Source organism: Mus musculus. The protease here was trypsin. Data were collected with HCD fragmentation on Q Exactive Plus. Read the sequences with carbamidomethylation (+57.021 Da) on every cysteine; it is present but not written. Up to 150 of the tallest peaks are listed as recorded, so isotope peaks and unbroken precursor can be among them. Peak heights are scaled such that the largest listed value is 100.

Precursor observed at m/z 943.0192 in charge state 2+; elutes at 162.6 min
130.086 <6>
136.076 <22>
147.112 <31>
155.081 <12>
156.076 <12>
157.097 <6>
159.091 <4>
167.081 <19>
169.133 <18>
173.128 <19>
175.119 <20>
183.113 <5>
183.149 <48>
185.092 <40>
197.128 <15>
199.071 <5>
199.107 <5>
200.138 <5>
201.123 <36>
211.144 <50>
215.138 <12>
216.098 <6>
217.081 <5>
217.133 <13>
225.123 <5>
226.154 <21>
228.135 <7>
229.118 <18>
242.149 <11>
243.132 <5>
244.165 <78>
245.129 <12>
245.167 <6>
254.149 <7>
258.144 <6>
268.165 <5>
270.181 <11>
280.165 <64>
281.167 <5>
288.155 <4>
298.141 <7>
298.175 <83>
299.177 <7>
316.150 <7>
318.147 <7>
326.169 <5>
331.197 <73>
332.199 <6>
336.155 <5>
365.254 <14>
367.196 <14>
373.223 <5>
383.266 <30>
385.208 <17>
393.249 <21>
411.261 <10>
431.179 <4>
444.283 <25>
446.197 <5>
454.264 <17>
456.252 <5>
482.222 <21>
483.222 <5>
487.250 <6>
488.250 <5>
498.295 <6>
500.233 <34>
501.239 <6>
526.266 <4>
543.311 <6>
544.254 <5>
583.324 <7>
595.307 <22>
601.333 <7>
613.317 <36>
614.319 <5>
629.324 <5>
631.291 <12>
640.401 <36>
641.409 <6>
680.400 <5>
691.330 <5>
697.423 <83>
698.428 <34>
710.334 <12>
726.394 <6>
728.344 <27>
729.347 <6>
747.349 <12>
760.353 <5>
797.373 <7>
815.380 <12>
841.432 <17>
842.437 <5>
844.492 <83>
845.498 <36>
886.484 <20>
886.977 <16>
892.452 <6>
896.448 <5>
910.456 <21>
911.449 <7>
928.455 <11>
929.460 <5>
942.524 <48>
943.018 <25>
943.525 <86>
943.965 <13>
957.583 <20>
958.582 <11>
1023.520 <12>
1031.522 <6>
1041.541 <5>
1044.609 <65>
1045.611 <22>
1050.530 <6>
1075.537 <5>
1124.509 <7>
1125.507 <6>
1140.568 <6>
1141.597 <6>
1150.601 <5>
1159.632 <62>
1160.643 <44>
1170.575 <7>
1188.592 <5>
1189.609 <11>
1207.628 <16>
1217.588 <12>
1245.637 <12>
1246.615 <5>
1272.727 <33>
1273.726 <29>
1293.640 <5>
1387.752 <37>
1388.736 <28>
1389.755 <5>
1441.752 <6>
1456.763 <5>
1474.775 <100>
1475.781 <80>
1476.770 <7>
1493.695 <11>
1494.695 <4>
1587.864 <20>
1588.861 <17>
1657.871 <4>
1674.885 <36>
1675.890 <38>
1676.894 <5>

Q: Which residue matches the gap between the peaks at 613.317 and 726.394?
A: Observed 113.077, residue mass 113.084, matched to leucine or isoleucine (L/I).

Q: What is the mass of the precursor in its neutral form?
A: Using (m/z − 1.00728) × 2, the mass is 1884.024 Da.

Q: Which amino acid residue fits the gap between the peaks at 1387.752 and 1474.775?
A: The distance between the peaks is 87.023, which fits the residue mass of serine (S), 87.032.

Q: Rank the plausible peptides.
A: LPSISDLDSIFGPVLSPK 99%

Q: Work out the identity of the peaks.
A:
  1474.775 y14
  298.175 b3
  697.423 y7
  844.492 y8
  1475.781 y14 13C
  244.165 y2
  331.197 y3
  1044.609 y10
  280.165 b3-H2O
  1159.632 y11
  211.144 b2
  183.149 a2
  1160.643 y11 13C
  185.092 internal-PS
  1675.890 y16 13C
  1387.752 y13
  1674.885 y16
  640.401 y6
  613.317 b6
  845.498 y8 13C
  201.123 internal-SI
  698.428 y7 13C
  500.233 internal-PSISD
  1272.727 y12
  147.112 y1
  383.266 a4
  1273.726 y12 13C
  943.018 prec²⁺
  444.283 y4
  595.307 b6-H2O
  1045.611 y10 13C
  226.154 y2-H2O
  393.249 b4-H2O
  910.456 b9-H2O
  886.484 y17²⁺
  957.583 y9
  1587.864 y15
  167.081 internal-PS-H2O
  173.128 internal-SI-CO
  169.133 internal-PV-CO
  229.118 internal-DL
  385.208 internal-PSIS
  841.432 b8
  1588.861 y15 13C
  197.128 internal-PV
  1023.520 b10-H2O
  155.081 internal-GP
  1245.637 b12
  928.455 b9
  270.181 a3
  958.582 y9 13C
  411.261 b4
  254.149 internal-GPV
  299.177 b3 13C
  298.141 internal-ISD-H2O
  316.150 internal-ISD
  501.239 internal-PSISD 13C
  157.097 internal-PS-CO
  1441.752 b14
  130.086 y1-NH3
  726.394 b7
  332.199 y3 13C
  245.167 y2 13C
  498.295 b5
  641.409 y6 13C
  1676.894 y16 13C2
  183.113 internal-SI-H2O
  1188.592 b11
  929.460 b9 13C
  1041.541 b10
  1456.763 y14-H2O
  842.437 b8 13C
  614.319 b6 13C
  680.400 y7-NH3
  281.167 b3-H2O 13C
  1657.871 y16-NH3
  288.155 internal-SIS
  431.179 internal-SDLD

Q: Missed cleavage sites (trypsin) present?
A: None.

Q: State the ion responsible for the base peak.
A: m/z 1474.775 is y14: the last 14 residues (SDLDSIFGPVLSPK), charge 1+.

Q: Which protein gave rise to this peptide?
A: SH3-containing GRB2-like protein 3-interacting protein 1 (Sgip1, Q8VD37), residues 285 to 302.

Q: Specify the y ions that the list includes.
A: y1, y2, y3, y4, y6, y7, y8, y9, y10, y11, y12, y13, y14, y15, y16 and y17.